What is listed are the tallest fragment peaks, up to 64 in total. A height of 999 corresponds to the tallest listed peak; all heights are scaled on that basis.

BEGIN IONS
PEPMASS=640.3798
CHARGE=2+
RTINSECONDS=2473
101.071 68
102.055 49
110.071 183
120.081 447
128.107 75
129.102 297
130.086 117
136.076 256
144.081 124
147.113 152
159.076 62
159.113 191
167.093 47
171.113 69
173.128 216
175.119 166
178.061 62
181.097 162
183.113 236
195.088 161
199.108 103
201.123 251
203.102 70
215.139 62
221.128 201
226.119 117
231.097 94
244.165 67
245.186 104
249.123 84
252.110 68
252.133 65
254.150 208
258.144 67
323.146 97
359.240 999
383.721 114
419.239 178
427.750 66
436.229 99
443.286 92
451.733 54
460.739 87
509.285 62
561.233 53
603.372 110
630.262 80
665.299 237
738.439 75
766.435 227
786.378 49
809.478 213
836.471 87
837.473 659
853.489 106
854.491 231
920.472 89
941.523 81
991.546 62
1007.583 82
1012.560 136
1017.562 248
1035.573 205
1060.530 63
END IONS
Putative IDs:
1) RHPVLYAPTIL: 0.50
2) something unlisted: 0.50
Observed mass: 1278.745 Da
Peak identities: Imm-H at 110.071; Imm-Y at 136.076; y2+ at 245.186; b6++ at 383.721; b7++ at 419.239; y4+ at 443.286; b9-H2O++ at 509.285; b5+ at 603.372; a6+ at 738.439; b6+ at 766.435; a7+ at 809.478; b7+ at 837.473; a9+ at 1007.583; b9-H2O+ at 1017.562; b9+ at 1035.573

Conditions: The proteins underwent trypsin digestion. The mass spectrometer was Q Exactive HF-X.